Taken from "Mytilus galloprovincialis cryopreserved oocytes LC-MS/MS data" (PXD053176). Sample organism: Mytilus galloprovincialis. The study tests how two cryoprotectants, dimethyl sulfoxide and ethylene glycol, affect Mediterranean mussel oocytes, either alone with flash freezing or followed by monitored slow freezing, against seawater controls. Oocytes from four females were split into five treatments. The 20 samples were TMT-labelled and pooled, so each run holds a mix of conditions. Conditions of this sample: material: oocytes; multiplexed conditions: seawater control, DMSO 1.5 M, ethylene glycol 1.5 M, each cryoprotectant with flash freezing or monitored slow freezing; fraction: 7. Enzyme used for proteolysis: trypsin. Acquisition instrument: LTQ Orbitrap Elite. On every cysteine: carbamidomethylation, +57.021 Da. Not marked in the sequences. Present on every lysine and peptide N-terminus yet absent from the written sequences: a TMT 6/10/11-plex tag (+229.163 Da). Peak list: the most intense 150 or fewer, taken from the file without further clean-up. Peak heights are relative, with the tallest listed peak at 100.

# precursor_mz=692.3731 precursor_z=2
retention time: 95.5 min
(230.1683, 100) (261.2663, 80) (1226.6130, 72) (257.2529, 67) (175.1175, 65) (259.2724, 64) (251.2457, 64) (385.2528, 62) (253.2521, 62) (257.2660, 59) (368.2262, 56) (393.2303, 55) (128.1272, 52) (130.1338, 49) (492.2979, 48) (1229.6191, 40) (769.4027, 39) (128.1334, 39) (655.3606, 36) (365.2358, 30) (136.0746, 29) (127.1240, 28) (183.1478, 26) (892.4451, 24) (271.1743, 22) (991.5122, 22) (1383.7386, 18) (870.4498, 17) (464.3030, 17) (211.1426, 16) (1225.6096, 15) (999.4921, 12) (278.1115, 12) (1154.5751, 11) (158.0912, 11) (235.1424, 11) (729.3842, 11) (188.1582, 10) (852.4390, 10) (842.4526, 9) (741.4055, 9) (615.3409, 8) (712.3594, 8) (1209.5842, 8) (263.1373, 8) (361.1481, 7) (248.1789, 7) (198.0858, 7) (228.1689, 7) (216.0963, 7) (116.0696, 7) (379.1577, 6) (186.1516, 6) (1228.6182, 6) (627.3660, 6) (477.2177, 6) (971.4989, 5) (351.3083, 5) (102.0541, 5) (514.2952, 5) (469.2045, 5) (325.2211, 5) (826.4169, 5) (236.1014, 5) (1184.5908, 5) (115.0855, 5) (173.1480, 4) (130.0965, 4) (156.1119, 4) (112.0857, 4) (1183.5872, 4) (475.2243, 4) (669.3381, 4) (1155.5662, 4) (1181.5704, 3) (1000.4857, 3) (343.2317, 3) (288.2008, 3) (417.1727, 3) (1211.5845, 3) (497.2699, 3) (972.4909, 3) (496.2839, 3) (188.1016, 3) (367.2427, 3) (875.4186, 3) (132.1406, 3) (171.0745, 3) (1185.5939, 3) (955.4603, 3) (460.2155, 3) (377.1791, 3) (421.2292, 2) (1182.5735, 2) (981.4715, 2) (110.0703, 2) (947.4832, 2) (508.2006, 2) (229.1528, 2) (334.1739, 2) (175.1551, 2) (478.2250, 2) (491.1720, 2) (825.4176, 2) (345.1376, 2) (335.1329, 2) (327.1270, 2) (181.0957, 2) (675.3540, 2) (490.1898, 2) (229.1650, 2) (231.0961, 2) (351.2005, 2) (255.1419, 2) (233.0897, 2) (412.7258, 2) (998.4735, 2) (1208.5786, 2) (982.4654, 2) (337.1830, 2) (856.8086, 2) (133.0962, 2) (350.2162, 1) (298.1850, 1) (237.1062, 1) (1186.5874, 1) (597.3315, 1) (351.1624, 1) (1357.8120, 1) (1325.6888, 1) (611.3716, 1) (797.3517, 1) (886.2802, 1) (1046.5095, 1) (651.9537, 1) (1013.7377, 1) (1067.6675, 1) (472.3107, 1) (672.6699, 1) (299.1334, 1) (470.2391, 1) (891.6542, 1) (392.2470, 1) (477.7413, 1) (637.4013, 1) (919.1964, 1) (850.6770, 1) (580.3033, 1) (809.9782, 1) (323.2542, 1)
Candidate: YVYNTEPLR (99%)
Modified residues: only the fixed ones
Formula: C61[13C]4H99N14[15N]O18
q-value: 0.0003
From protein: Vitellogenin (MGAL_10B083961, A0A8B6F3S5)
Location: 478-486
Taxon: Mytilus galloprovincialis
Neutral mass: 1382.732 Da
Stretches of unproven order: none
Ion assignments: 175.12 y1, 288.20 y2, 385.25 y3, 514.30 y4, 615.34 y5, 729.38 y6, 892.45 y7, 991.51 y8, 393.23 b1, 492.30 b2, 655.36 b3, 769.40 b4, 870.45 b5, 999.49 b6, 158.09 y1-NH3, 271.17 y2-NH3, 367.24 y3-H2O, 368.23 y3-NH3, 496.28 y4-H2O, 497.27 y4-NH3, 597.33 y5-H2O, 712.36 y6-NH3, 875.42 y7-NH3, 852.44 b5-H2O, 981.47 b6-H2O, 365.24 a1, 464.30 a2, 627.37 a3, 741.41 a4, 842.45 a5, 971.50 a6, 1383.74 prec, 327.13 internal NTE-H2O, 345.14 internal NTE, 361.15 internal YNT-H2O, 377.18 internal VYN, 379.16 internal YNT, 478.23 internal VYNT, 508.20 internal YNTE, 102.05 imm(E), 112.09 imm(R-NH3), 136.07 imm(Y), 230.17 intact tag, 127.12 reporter, 128.13 reporter, 128.13 reporter, 130.13 reporter